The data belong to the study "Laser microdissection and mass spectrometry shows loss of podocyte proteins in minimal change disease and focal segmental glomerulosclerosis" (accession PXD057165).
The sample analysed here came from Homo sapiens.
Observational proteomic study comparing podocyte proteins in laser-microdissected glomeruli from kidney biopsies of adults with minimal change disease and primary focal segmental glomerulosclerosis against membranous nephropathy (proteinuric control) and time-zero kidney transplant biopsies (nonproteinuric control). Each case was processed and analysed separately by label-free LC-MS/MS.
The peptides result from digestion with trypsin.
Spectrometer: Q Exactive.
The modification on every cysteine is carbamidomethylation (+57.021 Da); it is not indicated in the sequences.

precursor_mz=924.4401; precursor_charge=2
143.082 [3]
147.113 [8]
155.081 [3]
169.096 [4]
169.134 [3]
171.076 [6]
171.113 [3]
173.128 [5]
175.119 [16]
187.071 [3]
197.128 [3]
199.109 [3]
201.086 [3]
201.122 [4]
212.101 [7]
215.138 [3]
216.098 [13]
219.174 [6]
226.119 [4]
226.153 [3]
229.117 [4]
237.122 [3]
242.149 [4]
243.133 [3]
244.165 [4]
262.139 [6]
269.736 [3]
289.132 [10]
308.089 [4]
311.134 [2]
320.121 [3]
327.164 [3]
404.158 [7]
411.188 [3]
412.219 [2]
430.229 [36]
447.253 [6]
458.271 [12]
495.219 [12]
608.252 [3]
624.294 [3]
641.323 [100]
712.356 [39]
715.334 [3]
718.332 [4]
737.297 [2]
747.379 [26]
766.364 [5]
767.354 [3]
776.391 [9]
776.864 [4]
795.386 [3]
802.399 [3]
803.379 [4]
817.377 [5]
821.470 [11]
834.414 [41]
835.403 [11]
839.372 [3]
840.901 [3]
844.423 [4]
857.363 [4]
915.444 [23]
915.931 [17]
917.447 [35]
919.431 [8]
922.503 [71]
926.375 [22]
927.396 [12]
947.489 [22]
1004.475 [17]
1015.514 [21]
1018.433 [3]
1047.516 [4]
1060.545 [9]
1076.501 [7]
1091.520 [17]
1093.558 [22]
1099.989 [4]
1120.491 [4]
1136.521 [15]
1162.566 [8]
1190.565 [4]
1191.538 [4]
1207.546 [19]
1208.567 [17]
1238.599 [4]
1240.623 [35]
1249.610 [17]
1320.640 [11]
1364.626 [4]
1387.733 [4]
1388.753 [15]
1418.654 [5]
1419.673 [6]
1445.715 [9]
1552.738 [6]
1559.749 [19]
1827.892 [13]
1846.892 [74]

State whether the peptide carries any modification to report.
None to report.

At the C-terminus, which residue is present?
K, that is, lysine.

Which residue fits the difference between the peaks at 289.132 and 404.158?
The distance between the peaks is 115.026, which fits the residue mass of aspartate (D), 115.027.

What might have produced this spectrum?
CKDGFFGNPLAPNPADK - 0.99

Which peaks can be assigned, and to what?
y1 at 147.113; internal AP at 169.096; internal AD at 187.071; internal NP at 212.101; y2 at 262.139; b2 at 289.132; internal DGF at 320.121; b3 at 404.158; y4-H2O at 412.219; y4 at 430.229; internal PNPAD at 495.219; b5 at 608.252; y6-NH3 at 624.294; y6 at 641.323; y7 at 712.356; b6-H2O at 737.297; y16++ at 844.423; p-H2O++ at 915.444; p-NH3++ at 915.931; y9 at 922.503; b8 at 926.375; y11 at 1093.558; b10 at 1136.521; b11 at 1207.546; y12 at 1240.623; b13 at 1418.654; y15 at 1559.749

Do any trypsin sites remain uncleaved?
Cleavage did not occur after K2; the total is 1.